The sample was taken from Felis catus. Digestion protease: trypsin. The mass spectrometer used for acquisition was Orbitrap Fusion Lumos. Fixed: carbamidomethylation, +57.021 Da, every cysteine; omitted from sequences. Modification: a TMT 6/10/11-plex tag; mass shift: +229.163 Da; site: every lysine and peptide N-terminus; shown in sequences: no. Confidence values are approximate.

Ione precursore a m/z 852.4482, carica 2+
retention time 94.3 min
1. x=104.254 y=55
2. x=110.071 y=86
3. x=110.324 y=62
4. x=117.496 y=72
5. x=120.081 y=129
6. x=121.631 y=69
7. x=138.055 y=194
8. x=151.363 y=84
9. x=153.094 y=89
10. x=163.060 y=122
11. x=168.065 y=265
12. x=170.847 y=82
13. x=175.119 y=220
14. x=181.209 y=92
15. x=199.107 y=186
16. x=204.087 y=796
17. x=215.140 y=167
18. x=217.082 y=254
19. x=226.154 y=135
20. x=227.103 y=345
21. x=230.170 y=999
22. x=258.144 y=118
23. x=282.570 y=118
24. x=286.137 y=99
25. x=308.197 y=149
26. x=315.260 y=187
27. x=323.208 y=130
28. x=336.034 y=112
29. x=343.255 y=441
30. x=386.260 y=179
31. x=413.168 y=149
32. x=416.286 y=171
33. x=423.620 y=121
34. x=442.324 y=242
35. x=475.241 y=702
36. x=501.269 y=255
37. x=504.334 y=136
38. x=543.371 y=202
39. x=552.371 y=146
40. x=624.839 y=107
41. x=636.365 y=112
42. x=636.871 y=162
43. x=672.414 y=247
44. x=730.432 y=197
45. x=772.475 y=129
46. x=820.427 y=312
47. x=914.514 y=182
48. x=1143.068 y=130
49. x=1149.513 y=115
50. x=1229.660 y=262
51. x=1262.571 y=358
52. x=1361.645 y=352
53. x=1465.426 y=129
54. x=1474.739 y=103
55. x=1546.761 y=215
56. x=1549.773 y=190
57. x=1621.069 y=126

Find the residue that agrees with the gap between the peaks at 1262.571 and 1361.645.
Taking the difference yields 99.074, in agreement with valine (V), residue mass 99.068.

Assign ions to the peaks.
175.119: y1 | 230.170: cleaved tag | 315.260: a1 | 343.255: b1 | 442.324: b2 | 475.241: y3 | 543.371: b3 | 672.414: b4 | 914.514: b6 | 1229.660: b9 | 1262.571: y10 | 1361.645: y11

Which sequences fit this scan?
LVTEQNLSDNWR
Confidence: 99%